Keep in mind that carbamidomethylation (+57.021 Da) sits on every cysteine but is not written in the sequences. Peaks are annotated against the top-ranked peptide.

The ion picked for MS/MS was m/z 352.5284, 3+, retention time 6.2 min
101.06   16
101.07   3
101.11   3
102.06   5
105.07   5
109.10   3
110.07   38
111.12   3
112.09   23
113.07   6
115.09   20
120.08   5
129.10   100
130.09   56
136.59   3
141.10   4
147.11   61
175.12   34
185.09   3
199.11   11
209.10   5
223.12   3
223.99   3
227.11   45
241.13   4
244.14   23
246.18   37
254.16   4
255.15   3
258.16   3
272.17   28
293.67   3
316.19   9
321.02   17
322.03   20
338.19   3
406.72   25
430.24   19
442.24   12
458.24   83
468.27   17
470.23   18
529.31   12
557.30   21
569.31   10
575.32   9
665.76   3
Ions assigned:
102.06	Imm-E
112.09	Imm-R-NH3
136.59	y2++
175.12	y1+
227.11	b2-NH3+
244.14	b2+
254.16	y2-H2O+
255.15	y2-NH3+
272.17	y2+
293.67	y5++
406.72	y7++
442.24	a4+
468.27	y4-NH3+
470.23	b4+
569.31	y5-NH3+
Best match: SRPETGRPR
Confidence in the match: fair
Observed mass: 1054.563 Da

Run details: Material from Homo sapiens was analysed. Experimental condition: strain: HEK293T; material: cell lysate; genotype: transient expression of GFP; treatment: GFP bait (control); medium: DMEM with 10% fetal bovine serum; extract: GFP-Trap pulldown. The peptides result from digestion with trypsin. Data were collected with HCD fragmentation on Orbitrap Fusion Lumos.